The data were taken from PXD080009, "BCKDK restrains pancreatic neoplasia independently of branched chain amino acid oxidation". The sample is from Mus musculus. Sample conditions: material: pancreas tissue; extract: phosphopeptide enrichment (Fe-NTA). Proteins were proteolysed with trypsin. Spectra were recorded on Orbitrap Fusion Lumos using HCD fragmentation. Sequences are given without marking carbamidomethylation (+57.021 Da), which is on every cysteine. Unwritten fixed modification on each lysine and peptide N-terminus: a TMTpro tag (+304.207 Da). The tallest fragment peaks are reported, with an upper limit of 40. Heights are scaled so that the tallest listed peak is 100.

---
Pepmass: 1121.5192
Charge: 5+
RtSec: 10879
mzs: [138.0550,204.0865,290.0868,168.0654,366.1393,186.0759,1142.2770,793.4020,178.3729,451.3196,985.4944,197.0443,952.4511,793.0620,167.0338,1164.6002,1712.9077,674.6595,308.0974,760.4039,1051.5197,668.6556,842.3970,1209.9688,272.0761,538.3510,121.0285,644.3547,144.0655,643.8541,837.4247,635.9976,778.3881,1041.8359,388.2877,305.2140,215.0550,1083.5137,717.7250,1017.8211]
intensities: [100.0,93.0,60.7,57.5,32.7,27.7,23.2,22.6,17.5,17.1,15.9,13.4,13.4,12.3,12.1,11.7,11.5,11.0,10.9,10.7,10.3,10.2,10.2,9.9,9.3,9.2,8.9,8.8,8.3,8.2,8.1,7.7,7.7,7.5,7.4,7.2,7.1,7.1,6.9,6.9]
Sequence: not identified